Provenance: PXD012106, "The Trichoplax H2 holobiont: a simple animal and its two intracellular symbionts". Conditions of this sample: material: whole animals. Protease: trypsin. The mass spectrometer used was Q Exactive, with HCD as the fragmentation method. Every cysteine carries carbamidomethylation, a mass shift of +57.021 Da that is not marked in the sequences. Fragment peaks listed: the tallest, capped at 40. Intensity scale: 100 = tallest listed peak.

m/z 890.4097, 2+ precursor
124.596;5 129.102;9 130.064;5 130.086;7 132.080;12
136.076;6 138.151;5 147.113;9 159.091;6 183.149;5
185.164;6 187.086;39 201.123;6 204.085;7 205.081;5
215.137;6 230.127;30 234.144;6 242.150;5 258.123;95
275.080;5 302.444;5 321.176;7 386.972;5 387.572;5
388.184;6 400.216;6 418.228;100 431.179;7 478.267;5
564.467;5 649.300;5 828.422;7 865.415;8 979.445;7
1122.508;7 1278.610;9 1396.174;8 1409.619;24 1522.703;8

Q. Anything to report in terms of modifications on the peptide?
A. No, nothing to report.

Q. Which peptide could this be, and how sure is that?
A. AWLDSDLNSCSLPSSK (very likely, 90%)

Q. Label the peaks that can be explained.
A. 418.228 (y4), 258.123 (b2), 230.127 (a2), 1409.619 (y13), 147.113 (y1), 129.102 (y1-H2O), 1522.703 (y14), 979.445 (y9), 130.086 (y1-NH3), 321.176 (y3), 431.179 (int LDSD), 400.216 (y4-H2O), 234.144 (y2), 159.091 (Imm-W), 201.123 (int SL)

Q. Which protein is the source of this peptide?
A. FZ domain-containing protein (TRIADDRAFT_54738, B3RSV0, Trichoplax adhaerens), residues 72 to 87.